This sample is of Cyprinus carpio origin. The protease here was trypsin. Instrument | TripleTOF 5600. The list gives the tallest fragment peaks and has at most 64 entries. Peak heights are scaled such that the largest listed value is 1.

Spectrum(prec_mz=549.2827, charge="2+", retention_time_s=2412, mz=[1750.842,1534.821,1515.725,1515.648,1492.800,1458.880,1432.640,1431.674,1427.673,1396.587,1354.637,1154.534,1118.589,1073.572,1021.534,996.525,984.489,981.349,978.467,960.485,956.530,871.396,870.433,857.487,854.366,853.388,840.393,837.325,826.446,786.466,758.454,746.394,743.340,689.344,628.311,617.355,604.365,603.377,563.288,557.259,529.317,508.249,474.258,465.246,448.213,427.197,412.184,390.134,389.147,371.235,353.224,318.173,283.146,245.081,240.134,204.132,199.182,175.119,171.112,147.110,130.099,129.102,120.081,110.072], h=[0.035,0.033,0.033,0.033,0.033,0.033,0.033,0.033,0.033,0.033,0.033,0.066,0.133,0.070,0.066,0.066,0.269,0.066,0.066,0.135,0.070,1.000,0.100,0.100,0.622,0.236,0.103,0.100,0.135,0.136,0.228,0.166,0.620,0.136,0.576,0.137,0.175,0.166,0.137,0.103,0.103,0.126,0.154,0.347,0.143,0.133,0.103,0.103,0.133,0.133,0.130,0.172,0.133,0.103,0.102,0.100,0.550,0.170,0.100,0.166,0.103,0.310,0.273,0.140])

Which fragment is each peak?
[(204.132, "y(2) +GK"), (318.173, "y(3) +N"), (465.246, "y(4) +F"), (628.311, "y(5) +Y"), (743.340, "y(6) +D"), (871.396, "y(7) +Q"), (984.489, "y(8) +L"), (129.102, "y(1)-H2O"), (448.213, "y(4)-NH3"), (853.388, "y(7)-H2O"), (854.366, "y(7)-NH3"), (427.197, "y(7)-H2O++"), (199.182, "a(2)"), (120.081, "immonium F")]

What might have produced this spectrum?
LLQDYFNGK (confidence 99%)